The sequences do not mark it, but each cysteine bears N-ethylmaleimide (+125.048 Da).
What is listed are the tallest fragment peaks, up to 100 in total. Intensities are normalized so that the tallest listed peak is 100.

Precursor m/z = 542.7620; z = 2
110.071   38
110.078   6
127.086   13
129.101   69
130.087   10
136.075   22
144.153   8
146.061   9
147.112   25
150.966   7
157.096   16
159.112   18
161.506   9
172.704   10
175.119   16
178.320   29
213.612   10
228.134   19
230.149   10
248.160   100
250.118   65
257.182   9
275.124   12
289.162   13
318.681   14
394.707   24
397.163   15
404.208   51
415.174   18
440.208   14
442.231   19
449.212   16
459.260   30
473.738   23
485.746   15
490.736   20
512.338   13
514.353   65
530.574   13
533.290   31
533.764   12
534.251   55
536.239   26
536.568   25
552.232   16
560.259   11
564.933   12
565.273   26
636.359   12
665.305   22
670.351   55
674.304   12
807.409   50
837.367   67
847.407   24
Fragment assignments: y1 (147.112) | y2 (248.160) | y5 (533.290) | y6 (670.351) | y7 (807.409) | y7²⁺ (404.208) | y8²⁺ (485.746) | b3 (415.174) | b4 (552.232) | b5 (665.305) | b7 (837.367) | y1-H2O (129.101) | y1-NH3 (130.087) | y2-H2O (230.149) | b3-H2O (397.163) | a2 (250.118) | parent-H2O²⁺ (533.764) | parent-NH3²⁺ (534.251) | int(HH) (275.124) | imm. H (110.071) | imm. Y (136.075)
Peptide call: NYHHLGDTK
Confidence in the match: very high, 99%
Not ruled out: none
Elemental formula: C47H69N15O15
Calculated monoisotopic mass: 1083.5098 Da
Share of listed intensity explained: 56%
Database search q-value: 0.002
Neutral mass: 1083.509 Da
Order not fixed by the main ion series: G6-D7

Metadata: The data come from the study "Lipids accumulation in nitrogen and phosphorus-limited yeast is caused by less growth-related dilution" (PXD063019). Organisms in this study: Yarrowia lipolytica and Rhodotorula toruloides. Conditions of this sample: strain: IFO0880; material: cells; method: label-free data-dependent acquisition, Orbitrap Fusion Lumos. Protein cleavage by trypsin. Note that fragmentation was by HCD.